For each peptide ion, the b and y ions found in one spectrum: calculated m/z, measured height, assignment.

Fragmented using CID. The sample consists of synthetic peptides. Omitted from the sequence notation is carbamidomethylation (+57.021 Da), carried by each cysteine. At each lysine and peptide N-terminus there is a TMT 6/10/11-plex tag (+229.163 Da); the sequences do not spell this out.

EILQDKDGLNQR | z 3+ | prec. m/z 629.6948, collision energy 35
303.178 10 y2
359.213 80 b1
417.220 10 y3
472.297 70 b2
530.305 659 y4
585.381 60 b3
587.326 679 y5
593.366 80 b6 2+
650.879 999 b7 2+
679.390 70 b8 2+
702.353 20 y6
708.394 60 y10 2+
713.440 40 b4
735.932 90 b9 2+
764.936 110 y11 2+
792.953 150 b10 2+
828.466 370 b5
856.983 180 b11 2+
1059.611 10 y7

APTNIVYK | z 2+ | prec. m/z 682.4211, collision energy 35
301.207 310 b1
376.276 210 y1
398.260 30 b2
499.308 20 b3
532.321 40 y7 2+
539.339 280 y2
613.351 130 b4
638.407 330 y3
726.435 140 b5
751.492 70 y4
825.503 160 b6
865.534 60 y5
966.582 40 y6
988.567 150 b7
1063.635 999 y7

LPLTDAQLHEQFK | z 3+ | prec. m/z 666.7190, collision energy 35
343.254 320 b1
376.276 300 y1
459.256 320 y5 2+
515.798 90 y6 2+
523.344 420 y2
553.391 120 b3
579.827 40 y7 2+
609.856 250 b9 2+
615.346 699 y8 2+
651.403 539 y3
654.439 70 b4
672.859 10 y9 2+
674.377 280 b10 2+
723.383 60 y10 2+
738.406 400 b11 2+
769.466 669 b5
779.925 30 y11 2+
780.445 769 y4
811.941 180 b12 2+
828.451 999 y12 2+
840.503 100 b6
917.504 420 y5
968.561 390 b7
1030.588 80 y6
1081.646 519 b8
1158.647 10 y7
1229.684 10 y8

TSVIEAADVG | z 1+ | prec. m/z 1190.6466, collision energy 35
418.250 30 b2
517.318 100 b3
630.402 150 b4
759.445 310 b5
830.482 310 b6
901.519 300 b7
1016.546 999 b8
1115.615 679 b9

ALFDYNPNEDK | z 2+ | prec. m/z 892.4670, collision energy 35
301.207 90 b1
376.276 420 y1
414.291 140 b2
473.246 10 y6 2+
491.303 100 y2
561.360 110 b3
620.345 50 y3
676.387 999 b4
734.388 20 y4
831.441 480 y5
839.450 160 b5
945.484 160 y6
953.493 400 b6
1050.546 20 b7
1108.547 669 y7
1164.589 40 b8
1223.574 130 y8
1293.631 60 b9
1370.643 160 y9
1408.658 310 b10
1483.727 80 y10

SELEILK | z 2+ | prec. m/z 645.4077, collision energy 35
317.202 160 b1
376.276 699 y1
446.245 679 b2
489.360 629 y2
559.329 360 b3
602.444 729 y3
688.371 999 b4
731.486 519 y4
801.456 649 b5
844.570 619 y5
914.540 579 b6
973.613 240 y6

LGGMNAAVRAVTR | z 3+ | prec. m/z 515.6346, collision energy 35
175.119 191 y1
188.121 21 y3 2+
276.167 53 y2
301.690 21 y5 2+
343.254 287 b1
351.224 42 y6 2+
375.235 106 y3
386.743 74 y7 2+
400.276 74 b2
422.262 96 y8 2+
446.272 319 y4
457.297 298 b3
479.283 53 y9 2+
544.803 53 y10 2+
550.316 234 b9 2+
573.314 117 y11 2+
585.834 489 b10 2+
588.338 234 b4
602.373 819 y5
635.369 691 b11 2+
685.892 999 b12 2+
701.442 53 y6
702.381 393 b5
772.479 21 y7
773.418 191 b6
843.516 11 y8
844.455 223 b7
943.523 32 b8

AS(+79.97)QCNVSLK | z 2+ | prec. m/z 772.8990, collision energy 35
301.207 300 b1
376.276 999 y1
395.255 10 y5 2+
468.206 200 b2
475.271 30 y6 2+
489.360 270 y2
539.300 30 y7 2+
576.392 779 y3
596.264 30 b3
622.799 40 y8 2+
675.460 579 y4
756.295 390 b4
789.503 290 y5
870.338 150 b5
949.534 410 y6
969.406 320 b6
1056.438 40 b7
1077.592 579 y7
1169.522 190 b8
1244.591 130 y8

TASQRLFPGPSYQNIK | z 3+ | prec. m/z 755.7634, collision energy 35
331.218 217 b1
376.276 999 y1
387.227 348 b5 2+
402.255 174 b2
443.769 174 b6 2+
489.287 608 b3
517.303 434 b7 2+
539.808 217 y7 2+
565.830 130 b8 2+
568.319 43 y8 2+
594.340 348 b9 2+
603.403 782 y3
616.845 782 y9 2+
617.346 912 b4
642.867 130 b10 2+
686.383 434 b11 2+
690.380 261 y10 2+
731.461 608 y4
746.922 87 y11 2+
767.914 261 b12 2+
773.447 130 b5
824.972 174 y12 2+
831.944 478 b13 2+
886.531 174 b6
888.965 912 b14 2+
894.525 348 y5
932.518 521 y14 2+
945.507 869 b15 2+
968.036 956 y15 2+
981.557 174 y6
1033.599 956 b7
1078.609 391 y7
1135.631 261 y8
1187.673 174 b9
1232.684 825 y9
1371.758 43 b11
1379.752 130 y10
1492.836 87 y11